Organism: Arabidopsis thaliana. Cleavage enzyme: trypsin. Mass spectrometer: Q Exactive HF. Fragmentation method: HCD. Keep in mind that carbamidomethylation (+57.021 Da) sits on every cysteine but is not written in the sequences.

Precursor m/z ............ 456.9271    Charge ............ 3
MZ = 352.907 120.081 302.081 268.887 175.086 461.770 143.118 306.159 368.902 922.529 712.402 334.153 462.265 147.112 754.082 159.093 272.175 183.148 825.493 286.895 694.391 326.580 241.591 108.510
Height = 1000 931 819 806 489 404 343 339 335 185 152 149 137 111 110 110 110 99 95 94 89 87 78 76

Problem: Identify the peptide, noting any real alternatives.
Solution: FWLPLLHDSLK (prob. 99%)

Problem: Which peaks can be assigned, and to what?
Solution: 147.112 -> y1; 462.265 -> y4; 712.402 -> y6; 825.493 -> y7; 922.529 -> y8; 461.770 -> y8²⁺; 334.153 -> b2; 694.391 -> y6-H2O; 306.159 -> a2; 120.081 -> imm F; 159.093 -> imm W